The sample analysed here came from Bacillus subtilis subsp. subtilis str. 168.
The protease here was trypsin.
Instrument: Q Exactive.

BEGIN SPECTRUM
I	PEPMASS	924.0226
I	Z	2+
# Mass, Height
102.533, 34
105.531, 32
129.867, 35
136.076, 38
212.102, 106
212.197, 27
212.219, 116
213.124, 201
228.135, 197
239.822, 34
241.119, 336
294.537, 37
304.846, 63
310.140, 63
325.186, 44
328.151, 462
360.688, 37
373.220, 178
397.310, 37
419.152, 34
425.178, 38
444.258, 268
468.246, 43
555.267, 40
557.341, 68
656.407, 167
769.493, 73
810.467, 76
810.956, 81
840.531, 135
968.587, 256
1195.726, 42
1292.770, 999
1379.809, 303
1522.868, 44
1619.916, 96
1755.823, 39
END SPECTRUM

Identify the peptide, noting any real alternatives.
INPE[+14.0157]SPNIQAIVIAPTR
Reliability: 0.90
Alternative assignments: none close

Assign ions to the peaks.
y(3)	373.220
y(4)	444.258
y(5)	557.341
y(6)	656.407
y(7)	769.493
y(8)	840.531
y(9)	968.587
y(11)	1195.726
y(12)	1292.770
y(13)	1379.809
y(14)	1522.868
y(15)	1619.916
y(15)^2+	810.467
b(2)	228.135
b(3)	325.186
b(4)	468.246
internal NP	212.102
internal PE[+14.0157]-CO	213.124
internal PE[+14.0157]	241.119
internal PE[+14.0157]S-H2O	310.140
internal PE[+14.0157]S	328.151

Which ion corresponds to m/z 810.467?
The ion y(15)^2+ accounts for m/z 810.467: the last 15 residues (PESPNIQAIVIAPTR), charge 2+.

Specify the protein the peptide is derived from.
DEAD-box ATP-dependent RNA helicase CshA (cshA, P96614), residues 65 to 81.

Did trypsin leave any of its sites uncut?
No missed cleavages.

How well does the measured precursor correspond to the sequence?
We calculate m/z 924.0229, so the error is -0.3 ppm.